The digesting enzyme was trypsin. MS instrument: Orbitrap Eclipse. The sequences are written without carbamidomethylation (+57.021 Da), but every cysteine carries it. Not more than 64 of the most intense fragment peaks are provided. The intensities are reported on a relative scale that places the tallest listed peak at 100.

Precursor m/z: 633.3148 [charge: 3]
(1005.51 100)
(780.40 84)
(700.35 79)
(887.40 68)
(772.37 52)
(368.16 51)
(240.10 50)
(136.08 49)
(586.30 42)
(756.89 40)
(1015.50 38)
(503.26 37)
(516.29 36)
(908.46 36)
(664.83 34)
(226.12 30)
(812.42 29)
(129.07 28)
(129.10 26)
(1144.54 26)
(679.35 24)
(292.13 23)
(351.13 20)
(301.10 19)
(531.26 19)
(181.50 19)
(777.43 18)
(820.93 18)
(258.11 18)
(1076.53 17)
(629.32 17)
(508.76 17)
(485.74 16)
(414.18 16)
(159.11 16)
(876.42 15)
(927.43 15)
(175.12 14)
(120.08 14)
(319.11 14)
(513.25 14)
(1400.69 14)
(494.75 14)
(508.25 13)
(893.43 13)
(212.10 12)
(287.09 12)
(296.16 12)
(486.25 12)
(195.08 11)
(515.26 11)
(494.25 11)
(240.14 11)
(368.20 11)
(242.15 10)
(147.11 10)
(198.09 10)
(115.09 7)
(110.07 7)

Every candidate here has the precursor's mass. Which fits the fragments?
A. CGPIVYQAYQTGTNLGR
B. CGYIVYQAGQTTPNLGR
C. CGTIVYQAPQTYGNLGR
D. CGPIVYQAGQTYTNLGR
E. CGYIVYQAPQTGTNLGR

The answer is C.

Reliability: 0.99
Marked peaks: imm Y = 136.08, y1+ = 175.12, b3-H2O+ = 301.10, b3+ = 319.11, b4-H2O+ = 414.18, y9-NH3++ = 494.75, y9++ = 503.26, b5-H2O+ = 513.25, y5+ = 516.29, b5+ = 531.26, y6+ = 679.35, y7+ = 780.40, y8+ = 908.46, y9+ = 1005.51